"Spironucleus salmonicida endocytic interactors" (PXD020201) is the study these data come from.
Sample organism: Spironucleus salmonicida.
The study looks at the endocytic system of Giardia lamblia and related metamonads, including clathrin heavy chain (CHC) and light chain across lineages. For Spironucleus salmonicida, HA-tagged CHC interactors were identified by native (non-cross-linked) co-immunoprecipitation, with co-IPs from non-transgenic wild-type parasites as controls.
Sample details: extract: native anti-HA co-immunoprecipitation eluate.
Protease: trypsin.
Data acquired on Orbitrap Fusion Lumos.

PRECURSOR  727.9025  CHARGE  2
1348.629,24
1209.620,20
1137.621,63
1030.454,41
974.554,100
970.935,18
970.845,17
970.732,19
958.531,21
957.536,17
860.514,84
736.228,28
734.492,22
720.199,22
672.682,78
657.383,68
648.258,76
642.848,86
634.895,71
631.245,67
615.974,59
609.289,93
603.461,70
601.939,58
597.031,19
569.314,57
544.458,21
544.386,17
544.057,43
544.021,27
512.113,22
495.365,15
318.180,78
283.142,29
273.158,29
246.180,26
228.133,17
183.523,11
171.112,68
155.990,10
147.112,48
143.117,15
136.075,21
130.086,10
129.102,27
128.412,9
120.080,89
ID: VAFYNGTNKTIVK [secure, 99%]
PTMs: none; Elemental formula: C67H107N17O19; Monoisotopic mass: 1453.7929 Da; Error: -1.7 ppm; Share of listed intensity explained: 43%; Species: Spironucleus salmonicida; Order not shown by the fragments: V1-A2, G6-I11
What each peak is:
imm F	120.080
y1-H2O	129.102
y1-NH3	130.086
imm Y	136.075
a2	143.117
y1	147.112
b2	171.112
y2	246.180
b3	318.180
y10(2+)	569.314
y11(2+)	642.848
y8	860.514
y9-NH3	957.536
y9-NH3+i	958.531
y9	974.554
y10	1137.621
b11	1209.620